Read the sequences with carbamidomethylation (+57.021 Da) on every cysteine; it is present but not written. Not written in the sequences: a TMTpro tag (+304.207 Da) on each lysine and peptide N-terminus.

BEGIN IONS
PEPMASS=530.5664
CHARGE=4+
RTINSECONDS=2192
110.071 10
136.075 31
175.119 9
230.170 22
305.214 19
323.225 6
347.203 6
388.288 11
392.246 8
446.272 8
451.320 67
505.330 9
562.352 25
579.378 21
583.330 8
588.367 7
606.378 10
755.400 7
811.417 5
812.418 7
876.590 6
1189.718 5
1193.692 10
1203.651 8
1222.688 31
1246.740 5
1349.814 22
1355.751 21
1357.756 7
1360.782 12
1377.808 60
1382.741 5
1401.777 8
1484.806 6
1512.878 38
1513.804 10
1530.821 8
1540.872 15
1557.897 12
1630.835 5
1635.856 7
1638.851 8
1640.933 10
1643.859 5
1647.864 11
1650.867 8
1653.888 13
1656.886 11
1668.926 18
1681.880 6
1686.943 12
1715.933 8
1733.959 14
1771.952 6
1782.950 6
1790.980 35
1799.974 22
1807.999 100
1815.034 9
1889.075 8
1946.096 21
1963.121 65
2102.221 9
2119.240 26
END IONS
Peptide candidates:
  KRPSEGNYQK (highly likely)
Modified residues: only the fixed ones
Elemental formula: C75[13C]21H158N20[15N]6O26
Intensity explained: 38%
Backbone bonds with an ion: 4 of 9
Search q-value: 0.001
Protein's organism: Mus musculus
Annotation: 136.075 [imm. Y]; 305.214 [tag ion]; 451.320 [y1]; 562.352 [y2-NH3]; 579.378 [y2]; 876.590 [b2-NH3]; 1189.718 [b5-NH3]; 1246.740 [b6-NH3]; 1349.814 [a7]; 1360.782 [b7-NH3]; 1377.808 [b7]; 1382.741 [y9]; 1512.878 [a8]; 1540.872 [b8]; 1640.933 [a9]; 1668.926 [b9]; 2119.240 [precursor]
Looks chimeric with: SLTATGGNHVTAR, charge 3, m/z 530.30; its peaks: 175.119 [y1]; 347.203 [y3]; 446.272 [y4]; 505.330 [b2]; 583.330 [y5]; 606.378 [b3]; 811.417 [y8]

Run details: Sample source (organism): Mus musculus. Experimental condition: material: chondrocytes; extract: total protein (unenriched); fraction: 03. Peptides were produced with trypsin as the protease. What were the spectra measured on? Orbitrap Fusion Lumos.